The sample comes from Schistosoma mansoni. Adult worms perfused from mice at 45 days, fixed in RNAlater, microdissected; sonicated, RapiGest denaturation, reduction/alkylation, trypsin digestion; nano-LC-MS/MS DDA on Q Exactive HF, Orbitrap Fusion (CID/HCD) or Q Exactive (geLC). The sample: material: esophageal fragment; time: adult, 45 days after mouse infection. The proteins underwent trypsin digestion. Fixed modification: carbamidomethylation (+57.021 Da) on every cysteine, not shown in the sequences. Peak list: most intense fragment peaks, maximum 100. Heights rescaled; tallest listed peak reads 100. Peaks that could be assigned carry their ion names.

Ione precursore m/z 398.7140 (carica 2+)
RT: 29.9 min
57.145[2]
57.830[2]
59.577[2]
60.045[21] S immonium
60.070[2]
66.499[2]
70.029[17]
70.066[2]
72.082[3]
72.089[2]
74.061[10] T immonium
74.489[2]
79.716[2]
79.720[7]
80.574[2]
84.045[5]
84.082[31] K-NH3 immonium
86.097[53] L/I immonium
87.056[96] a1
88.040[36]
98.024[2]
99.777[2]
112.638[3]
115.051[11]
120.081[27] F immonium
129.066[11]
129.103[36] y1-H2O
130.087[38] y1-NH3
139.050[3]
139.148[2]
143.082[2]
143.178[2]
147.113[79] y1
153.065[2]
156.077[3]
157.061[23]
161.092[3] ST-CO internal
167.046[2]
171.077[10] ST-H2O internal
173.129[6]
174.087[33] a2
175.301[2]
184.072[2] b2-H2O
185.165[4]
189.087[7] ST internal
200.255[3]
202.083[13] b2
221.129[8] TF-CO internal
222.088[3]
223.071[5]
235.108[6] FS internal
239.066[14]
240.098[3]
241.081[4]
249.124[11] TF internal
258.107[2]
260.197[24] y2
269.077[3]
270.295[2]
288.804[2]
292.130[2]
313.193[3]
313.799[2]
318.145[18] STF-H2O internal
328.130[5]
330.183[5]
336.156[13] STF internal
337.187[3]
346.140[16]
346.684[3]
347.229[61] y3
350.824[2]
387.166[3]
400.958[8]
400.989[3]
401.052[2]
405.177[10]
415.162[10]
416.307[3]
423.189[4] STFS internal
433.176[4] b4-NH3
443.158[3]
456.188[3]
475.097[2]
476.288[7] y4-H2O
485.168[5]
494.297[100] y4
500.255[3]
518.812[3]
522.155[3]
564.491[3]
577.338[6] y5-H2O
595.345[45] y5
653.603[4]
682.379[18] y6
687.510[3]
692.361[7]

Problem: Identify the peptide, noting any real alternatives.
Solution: NSTFSIK
Probability: 99%

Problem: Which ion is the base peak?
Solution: What appears at m/z 494.297 is y4, namely the last 4 residues (FSIK), charge 1+.

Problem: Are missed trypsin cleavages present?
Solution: Zero missed sites.

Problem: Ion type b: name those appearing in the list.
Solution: b2.